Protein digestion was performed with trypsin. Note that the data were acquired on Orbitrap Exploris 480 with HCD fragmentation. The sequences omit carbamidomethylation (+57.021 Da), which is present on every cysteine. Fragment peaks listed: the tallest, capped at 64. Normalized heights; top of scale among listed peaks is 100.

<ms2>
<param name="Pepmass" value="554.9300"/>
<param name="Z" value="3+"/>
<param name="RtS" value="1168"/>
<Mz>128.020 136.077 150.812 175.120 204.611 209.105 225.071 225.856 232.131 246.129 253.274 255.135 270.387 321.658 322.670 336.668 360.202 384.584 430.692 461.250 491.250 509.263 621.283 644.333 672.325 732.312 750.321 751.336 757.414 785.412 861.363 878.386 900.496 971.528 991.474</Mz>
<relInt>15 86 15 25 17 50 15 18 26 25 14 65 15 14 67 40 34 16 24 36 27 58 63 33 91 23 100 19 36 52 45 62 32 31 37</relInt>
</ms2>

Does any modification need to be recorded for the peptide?
No.

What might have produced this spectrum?
RHNTYLQECTGQR
Match confidence: near certain

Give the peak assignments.
mz,ion
175.120,y1
360.202,y3
461.250,y4
621.283,y5
750.321,y6
878.386,y7
991.474,y8
204.611,b3 2+
509.263,b4
255.135,b4 2+
672.325,b5
336.668,b5 2+
785.412,b6
732.312,y6-H2O
861.363,y7-NH3
430.692,y7-H2O 2+
491.250,b4-H2O
246.129,b4-H2O 2+
644.333,a5
757.414,a6
136.077,imm(Y)

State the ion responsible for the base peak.
The signal at m/z 750.321 corresponds to y6, namely the last 6 residues (ECTGQR), charge 1+.

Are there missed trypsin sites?
1 in total, after R1.